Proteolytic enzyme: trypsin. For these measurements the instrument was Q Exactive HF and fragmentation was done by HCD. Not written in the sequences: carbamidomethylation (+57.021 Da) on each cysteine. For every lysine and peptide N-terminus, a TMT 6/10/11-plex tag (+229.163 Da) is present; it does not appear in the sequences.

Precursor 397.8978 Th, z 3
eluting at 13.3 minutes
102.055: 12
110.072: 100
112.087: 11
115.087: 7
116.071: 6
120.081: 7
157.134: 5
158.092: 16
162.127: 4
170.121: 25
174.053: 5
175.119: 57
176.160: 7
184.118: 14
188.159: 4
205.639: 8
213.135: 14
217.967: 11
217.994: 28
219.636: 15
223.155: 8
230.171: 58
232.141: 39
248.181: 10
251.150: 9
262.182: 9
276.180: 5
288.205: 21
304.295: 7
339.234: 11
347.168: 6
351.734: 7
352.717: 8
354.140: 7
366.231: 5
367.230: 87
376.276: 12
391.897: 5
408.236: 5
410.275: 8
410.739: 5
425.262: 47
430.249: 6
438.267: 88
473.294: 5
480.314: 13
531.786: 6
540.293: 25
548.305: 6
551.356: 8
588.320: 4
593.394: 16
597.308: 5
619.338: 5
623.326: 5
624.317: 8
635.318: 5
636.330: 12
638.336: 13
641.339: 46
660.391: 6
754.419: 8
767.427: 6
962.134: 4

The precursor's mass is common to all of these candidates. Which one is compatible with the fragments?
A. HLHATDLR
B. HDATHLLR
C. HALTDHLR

C, i.e. HALTDHLR. Matching b and y ions: 5 for A, 4 for B and 14 for C.

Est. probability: 99%
What each peak is:
110.072: Imm-H
438.267: b2
367.230: b1
230.171: cleaved tag
175.119: y1
425.262: y3
641.339: y5
540.293: y4
288.205: y2
158.092: y1-NH3
219.636: b2^2
184.118: b1^2
213.135: y3^2
112.087: Imm-R-NH3
339.234: a1
251.150: int HL
551.356: b3
223.155: int HL-CO
624.317: y5-NH3
754.419: y6
410.275: a2
354.140: int TDH
767.427: b5
276.180: b3^2
623.326: y5-H2O
391.897: precursor-H2O^3
408.236: y3-NH3